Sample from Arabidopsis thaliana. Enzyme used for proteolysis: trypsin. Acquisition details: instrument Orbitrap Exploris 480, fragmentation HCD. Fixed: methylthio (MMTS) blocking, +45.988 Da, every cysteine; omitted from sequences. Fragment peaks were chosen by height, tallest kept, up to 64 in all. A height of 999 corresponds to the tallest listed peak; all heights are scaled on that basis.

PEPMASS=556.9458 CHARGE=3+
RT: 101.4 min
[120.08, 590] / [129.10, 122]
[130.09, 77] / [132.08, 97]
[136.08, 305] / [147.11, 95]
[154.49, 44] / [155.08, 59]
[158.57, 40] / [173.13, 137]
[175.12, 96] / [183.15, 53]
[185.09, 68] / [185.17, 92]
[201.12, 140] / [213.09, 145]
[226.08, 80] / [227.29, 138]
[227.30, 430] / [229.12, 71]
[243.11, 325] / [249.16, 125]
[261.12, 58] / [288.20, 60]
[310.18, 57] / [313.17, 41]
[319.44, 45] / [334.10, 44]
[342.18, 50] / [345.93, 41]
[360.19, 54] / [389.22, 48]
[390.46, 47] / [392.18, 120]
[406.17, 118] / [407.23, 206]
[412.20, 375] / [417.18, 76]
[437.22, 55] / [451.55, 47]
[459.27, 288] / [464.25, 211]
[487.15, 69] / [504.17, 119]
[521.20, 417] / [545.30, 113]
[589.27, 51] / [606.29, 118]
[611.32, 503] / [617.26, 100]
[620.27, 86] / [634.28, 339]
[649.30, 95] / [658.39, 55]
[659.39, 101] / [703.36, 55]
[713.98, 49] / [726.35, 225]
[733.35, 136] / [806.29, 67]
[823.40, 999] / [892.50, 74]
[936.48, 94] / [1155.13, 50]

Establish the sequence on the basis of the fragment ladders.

The 3+ precursor at m/z 556.9458 corresponds to a neutral mass of 1667.816 Da.

Series: y; read from: C-terminus; start: water plus a proton (19.018):
y1 147.11: +128.09 = K
y2 310.18: +163.07 = Y
y3 407.23: +97.05 = P
y4 464.25: +57.02 = G
y5 611.32: +147.07 = F
y6 726.35: +115.03 = D
y7 823.40: +97.05 = P
y8 936.48: +113.08 = L/I
Whole peptide (MH+) minus the last y ion: 732.34 = a stretch that the mass alone does not identify

Reading from the N-terminal end, the b series starts at a proton (1.007):
b2 243.11: +242.10 = a gap, perhaps N + Q
b3 406.17: +163.06 = Y
b4 521.20: +115.03 = D
b5 634.28: +113.08 = L/I
b6 733.35: +99.07 = V

From these steps alone: [242.10 Da]YDLVLPDFGPYK. L = Leu or Ile.

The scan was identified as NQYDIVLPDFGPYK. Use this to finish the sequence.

NQ accounts for the 242.10 gap (calc. 242.102).
Whole peptide: calculated 1667.820 Da, measured 1667.816.

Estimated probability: 99%
Peaks accounted for: {"120.08": "immonium F", "129.10": "y1-H2O", "130.09": "y1-NH3", "136.08": "immonium Y", "147.11": "y1", "155.08": "int. GP", "185.09": "int. PD-CO", "201.12": "int. DI-CO", "213.09": "int. PD", "226.08": "b2-NH3", "229.12": "int. DI", "243.11": "b2", "261.12": "int. PY", "310.18": "y2", "389.22": "y3-H2O", "392.18": "int. YDI", "406.17": "b3", "407.23": "y3", "412.20": "y7²⁺", "417.18": "int. PDFG", "464.25": "y4", "504.17": "b4-NH3", "521.20": "b4", "606.29": "a5", "611.32": "y5", "617.26": "b5-NH3", "634.28": "b5", "726.35": "y6", "733.35": "b6", "823.40": "y7", "936.48": "y8"}